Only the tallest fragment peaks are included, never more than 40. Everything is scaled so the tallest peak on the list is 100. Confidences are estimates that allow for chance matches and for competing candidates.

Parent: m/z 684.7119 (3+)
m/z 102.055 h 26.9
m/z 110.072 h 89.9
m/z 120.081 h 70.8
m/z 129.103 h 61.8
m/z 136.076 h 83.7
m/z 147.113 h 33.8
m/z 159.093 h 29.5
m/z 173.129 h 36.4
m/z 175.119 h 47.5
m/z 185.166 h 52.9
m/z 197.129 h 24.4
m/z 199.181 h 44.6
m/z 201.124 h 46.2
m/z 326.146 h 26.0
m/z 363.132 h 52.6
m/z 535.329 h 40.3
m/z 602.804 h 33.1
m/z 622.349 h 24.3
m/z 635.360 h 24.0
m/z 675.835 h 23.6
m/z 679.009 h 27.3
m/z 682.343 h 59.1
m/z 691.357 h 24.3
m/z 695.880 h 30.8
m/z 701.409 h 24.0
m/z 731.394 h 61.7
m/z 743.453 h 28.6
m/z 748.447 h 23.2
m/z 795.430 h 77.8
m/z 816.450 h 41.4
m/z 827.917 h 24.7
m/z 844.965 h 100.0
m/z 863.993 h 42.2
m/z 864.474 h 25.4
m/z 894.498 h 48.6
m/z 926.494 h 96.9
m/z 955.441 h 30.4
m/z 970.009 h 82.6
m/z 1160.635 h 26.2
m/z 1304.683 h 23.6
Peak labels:
y16++	844.965
y17++	926.494
Imm-Y	136.076
y18++	970.009
Imm-F	120.081
y13++	731.394
y1	175.119
b2	201.124
y15++	816.450
a2	173.129
y12++	695.880
y11++	622.349
y6	701.409
Candidate: ISYGGIAFLQSVDVSPSRR
Assignment confidence: very likely
Formula: C91H146N26O28
Precursor mass error: +16.5 ppm
Explained intensity: 42%
Neutral mass: 2051.114 Da

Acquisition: Species listed for the study: Nitratidesulfovibrio vulgaris str. Hildenborough and Methanococcus maripaludis S2. Experimental condition: material: whole cells; medium: CCMA medium, anaerobic, 37 °C; time: stationary phase. The protease used was trypsin. The instrument in this experiment was Orbitrap Exploris 480; ions were fragmented by HCD.